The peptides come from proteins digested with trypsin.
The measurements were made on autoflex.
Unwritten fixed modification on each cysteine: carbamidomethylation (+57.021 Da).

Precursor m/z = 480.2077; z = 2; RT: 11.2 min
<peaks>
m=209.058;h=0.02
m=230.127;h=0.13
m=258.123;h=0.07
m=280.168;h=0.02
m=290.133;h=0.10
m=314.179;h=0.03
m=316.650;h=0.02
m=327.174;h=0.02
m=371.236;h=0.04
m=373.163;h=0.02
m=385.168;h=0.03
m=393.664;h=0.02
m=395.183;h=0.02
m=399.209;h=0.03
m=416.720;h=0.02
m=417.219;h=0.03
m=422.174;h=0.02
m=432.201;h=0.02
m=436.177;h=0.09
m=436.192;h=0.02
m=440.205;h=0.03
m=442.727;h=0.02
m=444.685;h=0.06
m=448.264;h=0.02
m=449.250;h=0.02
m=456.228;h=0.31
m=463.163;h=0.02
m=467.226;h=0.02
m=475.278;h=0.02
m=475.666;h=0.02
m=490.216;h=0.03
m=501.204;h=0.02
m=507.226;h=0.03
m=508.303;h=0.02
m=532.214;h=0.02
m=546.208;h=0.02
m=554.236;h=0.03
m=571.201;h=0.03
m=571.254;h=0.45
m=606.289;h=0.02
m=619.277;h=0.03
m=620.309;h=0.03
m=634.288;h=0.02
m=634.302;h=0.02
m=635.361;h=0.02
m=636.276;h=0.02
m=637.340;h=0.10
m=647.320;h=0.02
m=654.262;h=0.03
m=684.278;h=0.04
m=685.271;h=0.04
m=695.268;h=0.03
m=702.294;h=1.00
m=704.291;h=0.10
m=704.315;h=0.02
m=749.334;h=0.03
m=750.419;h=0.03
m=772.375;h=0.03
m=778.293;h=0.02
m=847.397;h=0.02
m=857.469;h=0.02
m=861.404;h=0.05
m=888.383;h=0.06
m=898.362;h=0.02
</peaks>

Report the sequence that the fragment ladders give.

With m/z 480.2077 and charge 2+, the precursor has a neutral mass of 958.401 Da.

Take water plus a proton (19.018) as the start and read the y series from the C-terminus:
y ion 399.209: +380.191 = an unassigned stretch
y ion 456.228: +57.019 = G
y ion 571.254: +115.026 = D
y ion 702.294: +131.040 = M
y ion 888.383: +186.089 = W
Remaining mass between the last y ion and MH+: 71.03 = A

So far the sequence reads AWMDG[gap 380.191], with masses in place of the unread parts.

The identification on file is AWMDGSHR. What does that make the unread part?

SHR accounts for the 380.191 gap (calc. 380.192).
The whole peptide comes to 958.408 Da, against 958.401 measured.

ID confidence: high
What each peak is: y3 = 399.209, y4 = 456.228, y5 = 571.254, y6 = 702.294, y7 = 888.383, y7^2 = 444.685, b2 = 258.123, y5-17 = 554.236, y6-18 = 684.278, y6-17 = 685.271, y7-17^2 = 436.177, a2 = 230.127